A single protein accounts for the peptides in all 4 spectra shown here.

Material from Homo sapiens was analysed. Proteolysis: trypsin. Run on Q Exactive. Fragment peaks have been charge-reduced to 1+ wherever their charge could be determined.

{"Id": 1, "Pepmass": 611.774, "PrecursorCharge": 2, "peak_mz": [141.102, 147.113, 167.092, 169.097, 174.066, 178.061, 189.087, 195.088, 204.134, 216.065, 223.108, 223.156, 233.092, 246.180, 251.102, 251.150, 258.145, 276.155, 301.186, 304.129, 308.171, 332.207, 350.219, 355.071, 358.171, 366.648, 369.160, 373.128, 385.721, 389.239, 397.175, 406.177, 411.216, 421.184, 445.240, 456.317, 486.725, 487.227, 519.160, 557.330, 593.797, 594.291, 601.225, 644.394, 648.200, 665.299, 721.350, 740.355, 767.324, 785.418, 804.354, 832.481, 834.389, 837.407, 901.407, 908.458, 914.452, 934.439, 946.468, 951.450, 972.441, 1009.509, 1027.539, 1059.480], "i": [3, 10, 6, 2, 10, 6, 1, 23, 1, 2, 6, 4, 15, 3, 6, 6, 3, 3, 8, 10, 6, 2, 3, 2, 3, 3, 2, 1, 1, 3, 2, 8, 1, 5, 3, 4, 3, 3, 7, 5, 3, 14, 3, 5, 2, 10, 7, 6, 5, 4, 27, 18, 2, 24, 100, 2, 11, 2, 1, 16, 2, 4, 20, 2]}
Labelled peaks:
- y1 +K, 147.113
- y2 +G, 204.134
- y3 +P, 301.186
- y5 +GS, 445.240
- y8 +PM[Oxidation]D, 804.354
- y9 +P, 901.407
- y10 +A, 972.441
- y10++, 486.725
- y11 +S, 1059.480
- b2 +YS, 251.102
- y8-CH4SO, 740.355
- y9-CH4SO, 837.407
- b2-H2O, 233.092
- b3-H2O, 304.129
- a2, 223.108
- PPM[Oxidation]DGS internal, 601.225
- y10++ M+1, 487.227
Candidates:
#1 YSAPPM[Oxidation]DGSPGK - 0.99

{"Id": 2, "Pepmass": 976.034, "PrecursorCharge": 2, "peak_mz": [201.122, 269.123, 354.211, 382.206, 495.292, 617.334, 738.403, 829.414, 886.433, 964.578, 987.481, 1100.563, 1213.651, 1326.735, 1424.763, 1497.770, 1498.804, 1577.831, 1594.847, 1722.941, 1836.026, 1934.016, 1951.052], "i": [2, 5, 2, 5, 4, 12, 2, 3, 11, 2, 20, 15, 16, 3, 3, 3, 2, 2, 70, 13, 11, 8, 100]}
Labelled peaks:
- y6, 617.334
- y8 +PD, 829.414
- y9 +G, 886.433
- y10 +T, 987.481
- y11 +I, 1100.563
- y12 +L, 1213.651
- y13 +I, 1326.735
- y16 +PGN, 1594.847
- y17 +K, 1722.941
- y18 +L, 1836.026
- b9, 964.578
- y16-NH3, 1577.831
- a2, 201.122
- precursor, 1951.052
- PGN internal, 269.123
- PGNI internal, 382.206
- PGNIL internal, 495.292
Candidates:
#1 DLKPGNILITGPDSQGLGR - 0.99

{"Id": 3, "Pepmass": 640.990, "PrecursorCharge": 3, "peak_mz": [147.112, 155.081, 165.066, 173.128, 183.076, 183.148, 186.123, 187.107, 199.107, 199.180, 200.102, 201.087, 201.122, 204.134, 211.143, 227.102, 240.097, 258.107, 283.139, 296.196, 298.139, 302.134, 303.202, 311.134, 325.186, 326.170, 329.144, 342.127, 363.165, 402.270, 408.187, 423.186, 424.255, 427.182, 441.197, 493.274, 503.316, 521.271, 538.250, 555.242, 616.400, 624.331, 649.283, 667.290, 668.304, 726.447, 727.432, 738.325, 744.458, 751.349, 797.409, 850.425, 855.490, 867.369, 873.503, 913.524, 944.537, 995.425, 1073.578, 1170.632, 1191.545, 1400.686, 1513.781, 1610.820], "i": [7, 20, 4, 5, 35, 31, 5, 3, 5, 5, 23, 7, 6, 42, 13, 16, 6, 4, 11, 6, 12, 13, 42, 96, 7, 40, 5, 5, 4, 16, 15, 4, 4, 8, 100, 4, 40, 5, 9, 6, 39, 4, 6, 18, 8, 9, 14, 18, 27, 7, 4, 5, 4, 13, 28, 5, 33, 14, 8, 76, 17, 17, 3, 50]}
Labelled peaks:
- y1 +K, 147.112
- y2 +G, 204.134
- y3 +V, 303.202
- y4 +V, 402.270
- y5 +T, 503.316
- y6 +L, 616.400
- y7 +Q, 744.458
- y8 +E, 873.503
- y9 +A, 944.537
- y10 +E, 1073.578
- y11 +P, 1170.632
- y13 +DD, 1400.686
- y14 +L, 1513.781
- y15 +P, 1610.820
- b2 +[Gln->pyro-Glu]-QA, 183.076
- b3 +Q, 311.134
- b4 +P, 408.187
- b5 +L, 521.271
- y2-H2O, 186.123
- y2-NH3, 187.107
- y7-H2O, 726.447
- y7-NH3, 727.432
- y8-H2O, 855.490
- y15-NH3++, 797.409
- b2-H2O, 165.066
- a2, 155.081
- a3, 283.139
- a5, 493.274
- TV-CO internal, 173.128
- PL-CO internal, 183.148
- PE-CO internal, 199.107
- AQ internal, 200.102
- EA internal, 201.087
- TV internal, 201.122
- PL internal, 211.143
- PE internal, 227.102
- EQ-H2O internal, 240.097
- EQ internal, 258.107
- PEA internal, 298.139
- PLD internal, 326.170
- AEQ internal, 329.144
- DPE internal, 342.127
- PEAE internal, 427.182
- PLDD internal, 441.197
- PLDDP internal, 538.250
- PEAEQ internal, 555.242
- PLDDPE internal, 667.290
Candidates:
#1 [Gln->pyro-Glu]-QAQPLDDPEAEQLTVVGK - 0.99

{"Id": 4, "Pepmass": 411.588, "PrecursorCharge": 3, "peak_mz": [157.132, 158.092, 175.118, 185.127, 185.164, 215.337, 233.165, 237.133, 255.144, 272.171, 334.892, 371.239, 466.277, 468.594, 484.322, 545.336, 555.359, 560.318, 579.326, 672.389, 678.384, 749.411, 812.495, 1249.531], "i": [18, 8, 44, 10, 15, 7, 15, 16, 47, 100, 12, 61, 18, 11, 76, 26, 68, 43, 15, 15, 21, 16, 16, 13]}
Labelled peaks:
- y1 +R, 175.118
- y2 +P, 272.171
- y3 +V, 371.239
- y4 +L, 484.322
- y5 +A, 555.359
- y8 +TGV, 812.495
- b2 +AL, 185.127
- b6, 579.326
- b7 +V, 678.384
- y1-NH3, 158.092
- y2-NH3, 255.144
- y9-H2O++, 466.277
- a2, 157.132
- VH internal, 237.133
Candidates:
#1 ALVHTGVALVPR - 0.99

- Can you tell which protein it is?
  Serine/threonine-protein kinase/endoribonuclease IRE2 (ERN2, Q76MJ5).

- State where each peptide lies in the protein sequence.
  YSAPPMDGSPGK (185-196), ALVHTGVALVPR (302-313), QAQPLDDPEAEQLTVVGK (500-517), DLKPGNILITGPDSQGLGR (637-655).

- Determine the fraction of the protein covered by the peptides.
  Of 926 residues, they cover 61 (7%).